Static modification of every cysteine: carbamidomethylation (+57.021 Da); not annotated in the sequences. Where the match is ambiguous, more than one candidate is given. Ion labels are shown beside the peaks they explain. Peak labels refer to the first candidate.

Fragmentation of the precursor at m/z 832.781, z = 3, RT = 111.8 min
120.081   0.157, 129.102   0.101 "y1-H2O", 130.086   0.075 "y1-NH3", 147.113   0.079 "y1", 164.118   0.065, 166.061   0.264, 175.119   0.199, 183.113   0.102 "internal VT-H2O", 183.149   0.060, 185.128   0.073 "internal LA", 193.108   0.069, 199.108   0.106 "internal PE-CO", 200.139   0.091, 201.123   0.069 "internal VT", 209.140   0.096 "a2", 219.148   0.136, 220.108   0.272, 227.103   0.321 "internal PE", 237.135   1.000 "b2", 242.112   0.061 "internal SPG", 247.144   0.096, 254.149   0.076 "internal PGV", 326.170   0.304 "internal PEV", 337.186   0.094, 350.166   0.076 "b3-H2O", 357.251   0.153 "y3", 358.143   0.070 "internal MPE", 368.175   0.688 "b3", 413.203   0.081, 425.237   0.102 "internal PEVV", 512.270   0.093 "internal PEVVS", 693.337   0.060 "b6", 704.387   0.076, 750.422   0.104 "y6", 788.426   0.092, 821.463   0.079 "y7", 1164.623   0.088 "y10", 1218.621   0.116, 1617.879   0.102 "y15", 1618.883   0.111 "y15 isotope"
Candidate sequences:
1. VHMPEVVSPGVTVTELAHQQPIK (confidence 90%)
Formula: C111H182N30O33S
Intensity explained: 69%
Backbone bonds with an ion: 9 of 22
From protein: Class B acid phosphatase (aphA, B4ET41)
Residues: 25-47
Organism: Proteus mirabilis
Precursor neutral mass: 2495.321 Da
Order not fixed by the main ion series: V1-H2, P4-V6, V7-S8, P9-V13, T14-L16, H18-Q20, P21-I22

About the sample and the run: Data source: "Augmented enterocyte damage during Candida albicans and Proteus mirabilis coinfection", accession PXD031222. Species in the dataset: Candida albicans and Proteus mirabilis HI4320. Sample details: strain: HI4320; medium: KBM cell culture medium; treatment: none (unconditioned medium); time: 5 h. enzyme=trypsin. Run on Q Exactive HF.